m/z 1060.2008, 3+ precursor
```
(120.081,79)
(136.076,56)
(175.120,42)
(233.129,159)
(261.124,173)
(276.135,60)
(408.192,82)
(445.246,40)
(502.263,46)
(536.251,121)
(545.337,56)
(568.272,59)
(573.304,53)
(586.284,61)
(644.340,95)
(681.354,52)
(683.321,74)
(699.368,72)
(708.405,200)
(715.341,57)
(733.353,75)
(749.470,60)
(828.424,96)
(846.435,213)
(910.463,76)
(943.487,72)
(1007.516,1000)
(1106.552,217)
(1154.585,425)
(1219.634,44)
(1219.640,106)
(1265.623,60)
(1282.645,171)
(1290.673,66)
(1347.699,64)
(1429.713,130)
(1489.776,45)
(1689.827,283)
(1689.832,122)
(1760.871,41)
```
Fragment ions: {"y1": 175.120, "y5": 545.337, "y6": 708.405, "y8": 910.463, "y9": 1007.516, "y10": 1154.585, "y11": 1282.645, "y12": 1429.713, "y14": 1689.827, "y15": 1760.871, "b6": 586.284, "b7": 699.368, "b8": 846.435, "b9": 943.487, "b10": 1106.552, "b11": 1219.634, "b12": 1290.673, "b13": 1347.699, "b15": 1489.776, "y11-NH3": 1265.623, "b6-H2O": 568.272, "b7-H2O": 681.354, "b8-H2O": 828.424, "int(PY-CO)": 233.129, "int(PY)": 261.124, "int(FQ)": 276.135, "int(FPY)": 408.192, "int(PYLA)": 445.246, "int(PYLAG)": 502.263, "int(PYFQ)": 536.251, "int(PYLAGA)": 573.304, "int(PYFQF)": 683.321, "Imm-F": 120.081, "Imm-Y": 136.076}
Suggested sequence: IGGQETLFPYLAGAAPYFQFPSDYGISLR (confidence 99%)
PTMs: none
Formula: C151H216N34O42
Precursor error: -0.2 ppm
Cleavages seen: 18 of 28
Residues whose order the peaks leave open: I1-T6, P16-Y17, S22-D23, G25-L28

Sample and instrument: Proteolysis: trypsin.